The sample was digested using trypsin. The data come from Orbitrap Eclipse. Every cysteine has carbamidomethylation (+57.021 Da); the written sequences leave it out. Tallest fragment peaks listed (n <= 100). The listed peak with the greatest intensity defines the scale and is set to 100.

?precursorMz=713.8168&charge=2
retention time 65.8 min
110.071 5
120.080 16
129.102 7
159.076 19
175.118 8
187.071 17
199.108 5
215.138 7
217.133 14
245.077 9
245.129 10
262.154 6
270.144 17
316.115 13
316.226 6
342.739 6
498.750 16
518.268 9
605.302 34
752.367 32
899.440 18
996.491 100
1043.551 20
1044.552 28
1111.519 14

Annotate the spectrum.
996.491 [y_10], 605.302 [y_7], 752.367 [y_8], 159.076 [a_2], 899.440 [y_9], 187.071 [b_2], 120.080 [F immonium], 498.750 [y_10(2+)], 1111.519 [y_11], 217.133 [int(PF-28)], 316.115 [b_3], 245.129 [int(PF)], 245.077 [int(ED)], 518.268 [y_6], 175.118 [y_1]

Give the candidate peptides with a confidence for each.
DAEDPFFSASGAGR
Probability correct: 99%
Other candidates: nothing close

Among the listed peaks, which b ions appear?
b2 and b3.

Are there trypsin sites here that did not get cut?
None.